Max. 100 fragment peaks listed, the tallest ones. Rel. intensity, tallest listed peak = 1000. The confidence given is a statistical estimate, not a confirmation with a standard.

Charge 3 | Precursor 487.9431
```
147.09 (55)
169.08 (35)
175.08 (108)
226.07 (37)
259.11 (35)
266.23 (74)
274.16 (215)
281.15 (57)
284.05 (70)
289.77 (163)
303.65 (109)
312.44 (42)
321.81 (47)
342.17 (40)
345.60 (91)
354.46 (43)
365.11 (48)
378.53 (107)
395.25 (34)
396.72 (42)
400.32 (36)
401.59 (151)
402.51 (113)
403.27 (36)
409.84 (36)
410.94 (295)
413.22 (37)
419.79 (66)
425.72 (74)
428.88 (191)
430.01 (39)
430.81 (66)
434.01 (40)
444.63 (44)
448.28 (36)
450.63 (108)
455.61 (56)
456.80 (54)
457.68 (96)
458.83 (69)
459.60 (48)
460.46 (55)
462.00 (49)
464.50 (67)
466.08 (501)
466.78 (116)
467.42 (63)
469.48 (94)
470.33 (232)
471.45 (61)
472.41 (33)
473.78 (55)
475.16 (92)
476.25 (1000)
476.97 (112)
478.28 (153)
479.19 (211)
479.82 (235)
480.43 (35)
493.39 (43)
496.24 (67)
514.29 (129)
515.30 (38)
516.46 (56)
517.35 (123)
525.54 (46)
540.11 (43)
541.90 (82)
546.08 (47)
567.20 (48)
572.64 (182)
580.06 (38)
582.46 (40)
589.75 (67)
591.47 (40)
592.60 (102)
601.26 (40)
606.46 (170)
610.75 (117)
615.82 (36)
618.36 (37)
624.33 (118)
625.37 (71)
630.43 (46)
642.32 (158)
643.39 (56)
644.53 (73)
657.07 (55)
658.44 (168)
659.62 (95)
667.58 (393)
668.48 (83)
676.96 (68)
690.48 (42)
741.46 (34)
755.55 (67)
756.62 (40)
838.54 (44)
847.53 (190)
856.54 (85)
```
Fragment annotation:
147.09,y1 +K
413.22,y3 +EH
514.29,y4 +T
642.32,y5 +Q
755.55,y6 +L
378.53,y6 2+
856.54,y7 +T
428.88,y7 2+
541.90,y9 2+ +LI
610.75,y10 2+ +H
667.58,y11 2+ +N
493.39,b4
606.46,b5 +I
303.65,b5 2+
410.94,b7 2+ +TL
624.33,y5-H2O
466.08,b8-H2O 2+
475.16,b8 2+ or b4-H2O
476.25,b4-NH3 or y8-H2O 2+
658.44,b11 2+ or y11-H2O 2+
515.30,y4 M+1
643.39,y5 M+1
756.62,y6 M+1
Putative IDs:
- KNHLITLQTEHK, near certain, 99%
Elemental formula: C64H108N20O19
Matched intensity: 41%
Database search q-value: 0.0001
Source protein: cysteine desulfurase (Tb11.55.0013, Q386Y7)
Residues: 128-139
Species: Trypanosoma brucei
Stretches of unproven order: E10-H11

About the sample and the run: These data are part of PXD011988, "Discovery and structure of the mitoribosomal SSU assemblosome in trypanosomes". Sample: Trypanosoma brucei brucei TREU927. The sample: strain: TREU927; material: affinity-purified mitoribosomal small subunit assembly intermediate. Digestion enzyme: trypsin. Note that the instrument was LTQ Orbitrap Elite. The fragment scans are low resolution (about ±0.5 m/z).